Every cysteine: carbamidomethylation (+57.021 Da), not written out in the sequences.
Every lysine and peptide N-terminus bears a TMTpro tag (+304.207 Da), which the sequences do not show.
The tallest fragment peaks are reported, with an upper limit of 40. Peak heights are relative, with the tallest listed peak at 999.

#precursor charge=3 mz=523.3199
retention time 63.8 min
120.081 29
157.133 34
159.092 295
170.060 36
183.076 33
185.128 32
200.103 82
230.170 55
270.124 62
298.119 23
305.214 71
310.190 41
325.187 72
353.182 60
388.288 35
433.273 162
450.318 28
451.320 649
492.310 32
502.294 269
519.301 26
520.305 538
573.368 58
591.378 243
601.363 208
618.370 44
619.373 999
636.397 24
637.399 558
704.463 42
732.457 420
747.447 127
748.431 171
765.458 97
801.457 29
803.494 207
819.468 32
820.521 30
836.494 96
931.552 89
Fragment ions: 157.133 is int IA-CO | 159.092 is imm(W) | 185.128 is int IA | 200.103 is int AQ | 305.214 is cleaved tag | 433.273 is b_1 | 451.320 is y_1 | 492.310 is a_2 | 502.294 is b_2-H2O | 520.305 is b_2 | 591.378 is a_3 | 601.363 is b_3-H2O | 619.373 is b_3 | 637.399 is y_2 | 704.463 is a_4 | 732.457 is b_4 | 747.447 is y_3-H2O | 748.431 is y_3-NH3 | 765.458 is y_3 | 803.494 is b_5 | 819.468 is y_4-NH3 | 836.494 is y_4 | 931.552 is b_6
Rank 1: QSVIAQWK
Posterior probability: 0.99
Modified residues: only the fixed ones | Calculated monoisotopic mass: 1566.9379 Da | Error: -0.0 ppm | Protein match: Fatty-acid amide hydrolase 1 (Faah, P97612) | Precursor neutral mass: 1566.938 Da

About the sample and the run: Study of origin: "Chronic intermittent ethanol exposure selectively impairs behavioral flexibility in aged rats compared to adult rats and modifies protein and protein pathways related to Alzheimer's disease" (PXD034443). Species of origin: Rattus norvegicus. Sample conditions: material: hippocampus; time: young adult (8 weeks old at start); tmt mix: ethanol gavage and water gavage rats; fraction: 15. Proteins were proteolysed with trypsin. The instrument in this experiment was Q Exactive HF.